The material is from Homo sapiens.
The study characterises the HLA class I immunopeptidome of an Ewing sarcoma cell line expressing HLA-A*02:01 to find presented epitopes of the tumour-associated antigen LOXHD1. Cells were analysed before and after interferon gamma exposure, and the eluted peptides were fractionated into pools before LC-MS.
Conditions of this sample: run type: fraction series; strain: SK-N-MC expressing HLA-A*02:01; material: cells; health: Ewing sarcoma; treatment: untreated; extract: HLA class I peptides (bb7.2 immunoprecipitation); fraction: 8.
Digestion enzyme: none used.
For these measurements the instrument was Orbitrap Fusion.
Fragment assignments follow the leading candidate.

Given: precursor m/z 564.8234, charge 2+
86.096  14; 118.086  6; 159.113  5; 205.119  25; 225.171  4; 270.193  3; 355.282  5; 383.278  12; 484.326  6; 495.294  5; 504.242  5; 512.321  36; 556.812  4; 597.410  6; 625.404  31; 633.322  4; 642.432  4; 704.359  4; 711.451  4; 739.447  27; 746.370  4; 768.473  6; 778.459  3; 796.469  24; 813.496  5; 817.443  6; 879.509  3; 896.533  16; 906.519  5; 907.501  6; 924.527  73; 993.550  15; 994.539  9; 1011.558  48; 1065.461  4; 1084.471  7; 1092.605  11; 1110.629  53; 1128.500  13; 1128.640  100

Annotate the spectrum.
118.086 = y1 +V | 205.119 = y2 +S | 504.242 = y5 +NGQ | 746.370 = y7 +EI | 270.193 = b2 +RI | 383.278 = b3 +I | 512.321 = b4 +E | 625.404 = b5 +I | 739.447 = b6 +N | 796.469 = b7 +G | 924.527 = b8 +Q | 1011.558 = b9 +S | 495.294 = b4-NH3 | 778.459 = b7-H2O | 906.519 = b8-H2O | 907.501 = b8-NH3 | 993.550 = b9-H2O | 994.539 = b9-NH3 | 355.282 = a3 | 484.326 = a4 | 597.410 = a5 | 711.451 = a6 | 768.473 = a7 | 896.533 = a8 | 1128.640 = parent | 86.096 = imm. L/I

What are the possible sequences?
1. RIIEINGQSV | 0.99

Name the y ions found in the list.
y1, y2, y5 and y7.

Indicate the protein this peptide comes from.
Amyloid-beta A4 precursor protein-binding family A member 1 (APBA1, Q02410), residues 787 to 796; number of other genes with the same peptide: 2.

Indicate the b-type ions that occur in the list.
b2, b3, b4, b5, b6, b7, b8 and b9.

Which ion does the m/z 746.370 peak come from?
The identity of the m/z 746.370 peak is y7: the last 7 residues (EINGQSV), charge 1+.